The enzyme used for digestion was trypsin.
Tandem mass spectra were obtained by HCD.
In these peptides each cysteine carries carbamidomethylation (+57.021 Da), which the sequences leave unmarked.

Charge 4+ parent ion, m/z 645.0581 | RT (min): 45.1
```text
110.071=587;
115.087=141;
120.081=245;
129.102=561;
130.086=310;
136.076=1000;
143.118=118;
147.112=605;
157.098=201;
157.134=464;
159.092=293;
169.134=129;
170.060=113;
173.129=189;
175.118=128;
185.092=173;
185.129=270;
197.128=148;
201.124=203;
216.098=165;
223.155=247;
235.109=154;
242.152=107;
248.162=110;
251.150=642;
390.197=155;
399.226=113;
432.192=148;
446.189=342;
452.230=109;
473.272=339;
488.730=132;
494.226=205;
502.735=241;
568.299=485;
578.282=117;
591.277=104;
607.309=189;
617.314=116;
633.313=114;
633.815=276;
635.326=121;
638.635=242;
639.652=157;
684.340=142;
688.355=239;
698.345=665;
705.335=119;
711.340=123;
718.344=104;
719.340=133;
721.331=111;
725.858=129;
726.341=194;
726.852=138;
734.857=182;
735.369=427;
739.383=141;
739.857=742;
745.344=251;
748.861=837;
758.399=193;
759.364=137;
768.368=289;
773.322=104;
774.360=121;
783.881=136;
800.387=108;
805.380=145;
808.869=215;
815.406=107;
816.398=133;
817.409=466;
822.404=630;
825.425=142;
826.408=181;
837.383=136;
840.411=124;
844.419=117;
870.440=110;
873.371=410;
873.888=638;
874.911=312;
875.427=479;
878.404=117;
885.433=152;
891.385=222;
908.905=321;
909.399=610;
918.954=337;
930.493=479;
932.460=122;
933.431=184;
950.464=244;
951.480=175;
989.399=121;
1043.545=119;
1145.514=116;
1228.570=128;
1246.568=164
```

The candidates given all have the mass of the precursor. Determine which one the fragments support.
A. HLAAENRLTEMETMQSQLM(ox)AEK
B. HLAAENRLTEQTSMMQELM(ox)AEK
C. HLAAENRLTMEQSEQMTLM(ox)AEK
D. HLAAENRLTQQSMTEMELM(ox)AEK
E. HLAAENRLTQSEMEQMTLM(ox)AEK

Answer: A
Matches (b and y ions) = 12 for A, 5 for B, 5 for C, 4 for D and 4 for E.

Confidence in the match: 0.99
Fragment ions:
* 748.861 = b13++
* 739.857 = b13-H2O++
* 698.345 = b12++
* 251.150 = b2
* 822.404 = y7
* 147.112 = y1
* 110.071 = imm H
* 129.102 = y1-H2O
* 568.299 = b10++
* 735.369 = y6
* 130.086 = y1-NH3
* 633.815 = b11++
* 223.155 = a2
* 950.464 = y8
* 494.226 = y4
* 758.399 = y7-CH4SO
* 607.309 = y5
* 933.431 = y8-NH3
* 805.380 = y7-NH3
* 932.460 = y8-H2O
* 878.404 = b15++
* 718.344 = y6-NH3